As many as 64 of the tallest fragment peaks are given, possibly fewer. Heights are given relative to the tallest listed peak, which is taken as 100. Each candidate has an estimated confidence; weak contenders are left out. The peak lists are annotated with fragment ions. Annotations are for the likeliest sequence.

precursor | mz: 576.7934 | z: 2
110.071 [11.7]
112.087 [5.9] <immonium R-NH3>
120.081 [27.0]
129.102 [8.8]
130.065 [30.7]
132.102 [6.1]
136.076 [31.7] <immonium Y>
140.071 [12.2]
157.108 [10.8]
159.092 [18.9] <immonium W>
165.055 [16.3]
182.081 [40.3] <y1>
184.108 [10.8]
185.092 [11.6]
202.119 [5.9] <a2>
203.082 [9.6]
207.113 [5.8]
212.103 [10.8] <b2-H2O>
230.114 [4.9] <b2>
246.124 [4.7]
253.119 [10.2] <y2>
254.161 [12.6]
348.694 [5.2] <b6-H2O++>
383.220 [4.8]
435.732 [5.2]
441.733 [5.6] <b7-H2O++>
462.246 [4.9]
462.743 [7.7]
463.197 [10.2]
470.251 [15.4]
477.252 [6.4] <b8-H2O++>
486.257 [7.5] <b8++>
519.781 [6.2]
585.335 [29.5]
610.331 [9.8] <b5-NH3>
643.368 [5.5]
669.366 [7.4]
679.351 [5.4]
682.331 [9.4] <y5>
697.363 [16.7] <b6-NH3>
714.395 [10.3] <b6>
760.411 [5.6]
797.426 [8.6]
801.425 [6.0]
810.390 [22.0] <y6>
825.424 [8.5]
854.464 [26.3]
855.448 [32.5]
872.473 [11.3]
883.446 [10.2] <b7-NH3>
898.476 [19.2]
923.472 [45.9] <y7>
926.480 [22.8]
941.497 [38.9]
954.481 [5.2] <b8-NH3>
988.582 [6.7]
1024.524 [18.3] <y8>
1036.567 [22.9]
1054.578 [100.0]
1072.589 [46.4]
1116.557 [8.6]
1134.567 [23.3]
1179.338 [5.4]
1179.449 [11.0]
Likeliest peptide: QTLQRSWAY
Certainty: 99%
Mods: none | Share of listed intensity explained: 31% | Cleavages seen: 7 of 8 | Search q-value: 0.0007 | Source protein: Serine/threonine/tyrosine-interacting-like protein 1 (STYXL1, Q9Y6J8) | Residues: 267-275 | Neutral mass: 1151.572 Da | Order not shown by the fragments: R5-S6

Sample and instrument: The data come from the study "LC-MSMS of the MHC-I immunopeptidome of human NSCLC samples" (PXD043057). The sample was obtained from Homo sapiens. These peptides were analyzed without prior protease digestion. Spectrometer: orbitrap.